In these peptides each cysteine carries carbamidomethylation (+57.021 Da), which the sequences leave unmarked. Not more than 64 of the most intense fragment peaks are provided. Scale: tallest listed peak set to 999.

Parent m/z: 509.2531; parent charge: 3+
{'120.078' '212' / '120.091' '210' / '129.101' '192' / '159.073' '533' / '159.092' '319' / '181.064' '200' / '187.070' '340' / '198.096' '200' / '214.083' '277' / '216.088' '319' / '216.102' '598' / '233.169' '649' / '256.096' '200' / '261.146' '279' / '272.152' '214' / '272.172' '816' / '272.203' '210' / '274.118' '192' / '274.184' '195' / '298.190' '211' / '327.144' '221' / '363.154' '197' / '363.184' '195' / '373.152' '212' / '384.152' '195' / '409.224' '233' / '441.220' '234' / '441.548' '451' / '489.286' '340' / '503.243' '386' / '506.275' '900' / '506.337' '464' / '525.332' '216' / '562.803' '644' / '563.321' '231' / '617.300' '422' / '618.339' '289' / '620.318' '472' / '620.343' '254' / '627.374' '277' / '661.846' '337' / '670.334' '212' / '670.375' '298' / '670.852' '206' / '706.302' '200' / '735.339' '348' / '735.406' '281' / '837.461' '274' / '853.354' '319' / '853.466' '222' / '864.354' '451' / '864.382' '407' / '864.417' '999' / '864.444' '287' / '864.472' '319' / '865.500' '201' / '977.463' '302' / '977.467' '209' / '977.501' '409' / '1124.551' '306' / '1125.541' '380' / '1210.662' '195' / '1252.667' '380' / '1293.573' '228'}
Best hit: DASQFIEDNPHPR
Assignment confidence: very strong
Runners-up: none in contention
Modified residues: none | Formula: C65H96N20O23 | Calculated monoisotopic mass: 1524.6957 Da | Mass error: +27.3 ppm | Matched intensity: 28% | Bond coverage: 9 of 12 | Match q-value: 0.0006 | Residues whose order the peaks leave open: D1-A2, S3-Q4, P12-R13
Marked peaks: y4 = 506.275; y2 = 272.172; a2 = 159.073; y5 = 620.318; y7 = 864.382; prec-18^3 = 503.243; y9+i = 1125.541; y6 = 735.339; b2 = 187.070; y9 = 1124.551; y3 = 409.224; immonium F = 120.078; y8 = 977.467; b3-18 = 256.096; b4-18 = 384.152

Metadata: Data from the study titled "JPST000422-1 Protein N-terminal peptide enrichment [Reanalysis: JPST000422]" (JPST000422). Sample conditions: run type: fraction series; organism: Homo sapiens; strain: HEK293T; material: cells; extract: TrypN digest, SCX salt gradient fractionation; fraction: SCX fraction 29. Protein digestion was performed with trypsin. The data come from Orbitrap Fusion Lumos.